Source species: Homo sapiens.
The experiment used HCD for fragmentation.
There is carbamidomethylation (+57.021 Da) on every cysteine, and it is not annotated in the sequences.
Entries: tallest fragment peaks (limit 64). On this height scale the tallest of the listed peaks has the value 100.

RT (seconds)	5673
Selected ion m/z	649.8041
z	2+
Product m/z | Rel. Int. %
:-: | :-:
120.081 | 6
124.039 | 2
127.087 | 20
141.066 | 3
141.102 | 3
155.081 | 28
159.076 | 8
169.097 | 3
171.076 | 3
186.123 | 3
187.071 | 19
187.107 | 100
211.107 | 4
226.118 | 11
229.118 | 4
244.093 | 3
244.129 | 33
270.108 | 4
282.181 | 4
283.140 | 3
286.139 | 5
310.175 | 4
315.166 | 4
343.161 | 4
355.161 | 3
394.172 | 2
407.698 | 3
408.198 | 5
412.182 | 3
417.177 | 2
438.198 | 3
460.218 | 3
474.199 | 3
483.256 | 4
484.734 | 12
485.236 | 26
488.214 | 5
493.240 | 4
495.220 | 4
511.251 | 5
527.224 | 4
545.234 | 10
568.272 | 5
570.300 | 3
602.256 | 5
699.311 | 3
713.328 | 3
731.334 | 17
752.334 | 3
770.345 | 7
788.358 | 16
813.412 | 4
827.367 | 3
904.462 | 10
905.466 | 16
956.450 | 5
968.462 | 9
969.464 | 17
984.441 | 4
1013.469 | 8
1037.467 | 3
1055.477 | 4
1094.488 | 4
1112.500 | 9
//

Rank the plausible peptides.
GEVGPAGPN(deam)GFAGPA (0.99)

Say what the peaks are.
immonium F: 120.081
int(GP-CO): 127.087
int(GP): 155.081
a2: 159.076
y2-H2O: 169.097
b2: 187.071
y2: 187.107
int(EV-H2O): 211.107
y3-H2O: 226.118
int(EV): 229.118
y3: 244.129
int(GPN(deam)): 270.108
int(GPAG): 283.140
b3: 286.139
y4: 315.166
b4: 343.161
int(PN(deam)GF): 417.177
int(PAGPN(deam)): 438.198
a6: 483.256
int(PN(deam)GFA): 488.214
b6-H2O: 493.240
int(PAGPN(deam)G): 495.220
b6: 511.251
int(PN(deam)GFAG): 545.234
b7: 568.272
y8: 731.334
y9: 788.358
y11: 956.450
b11: 984.441
y12: 1013.469
b12-H2O: 1037.467
b12: 1055.477
b13-H2O: 1094.488
b13: 1112.500

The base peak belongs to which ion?
m/z 187.107 corresponds to y2, i.e. the last 2 residues (PA), charge 1+.

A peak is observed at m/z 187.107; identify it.
m/z 187.107 is y2: the last 2 residues (PA), charge 1+.

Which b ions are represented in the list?
b2, b3, b4, b6, b7, b11, b12 and b13.

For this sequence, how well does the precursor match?
The theoretical value, m/z 649.8042, yields a relative error of -0.2 ppm.